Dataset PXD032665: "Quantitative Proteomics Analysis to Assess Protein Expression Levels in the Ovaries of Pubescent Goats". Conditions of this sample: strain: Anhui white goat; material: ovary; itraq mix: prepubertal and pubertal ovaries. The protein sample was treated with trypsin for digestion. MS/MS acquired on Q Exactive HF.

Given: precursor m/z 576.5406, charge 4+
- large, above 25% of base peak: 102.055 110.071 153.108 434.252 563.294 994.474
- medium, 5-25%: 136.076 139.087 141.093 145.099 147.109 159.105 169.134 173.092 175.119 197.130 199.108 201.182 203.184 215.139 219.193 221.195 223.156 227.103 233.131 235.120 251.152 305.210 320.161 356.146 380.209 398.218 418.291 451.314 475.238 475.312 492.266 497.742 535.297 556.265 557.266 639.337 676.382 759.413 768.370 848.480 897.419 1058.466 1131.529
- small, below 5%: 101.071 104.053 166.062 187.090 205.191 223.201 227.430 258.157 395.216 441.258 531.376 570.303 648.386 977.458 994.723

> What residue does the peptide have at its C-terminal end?
Arginine (R).

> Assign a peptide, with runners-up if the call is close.
#1 (itraq8)-EELTAFLHPEEFPHM(ox)R [0.98]

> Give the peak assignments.
102.055 -> immonium E | 104.053 -> immonium M | 110.071 -> immonium H | 175.119 -> y1 | 235.120 -> y5+++ | 258.157 -> y2-CH4SO | 305.210 -> intact tag | 320.161 -> TAF internal | 356.146 -> PEE internal | 395.216 -> y3-CH4SO | 398.218 -> FLH internal | 434.252 -> b1 | 492.266 -> y4-CH4SO | 535.297 -> a2 | 556.265 -> y4 | 563.294 -> b2 | 639.337 -> y5-CH4SO | 648.386 -> a3 | 676.382 -> b3 | 759.413 -> b4-H2O | 848.480 -> b5 | 897.419 -> y7-CH4SO | 994.474 -> y8-CH4SO | 1058.466 -> y8 | 1131.529 -> y9-CH4SO

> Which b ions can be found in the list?
b1, b2, b3 and b5.

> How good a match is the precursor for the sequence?
The calculated value is m/z 576.5413, and the resulting error is -1.1 ppm.

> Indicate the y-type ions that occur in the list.
y1, y4, y5 and y8.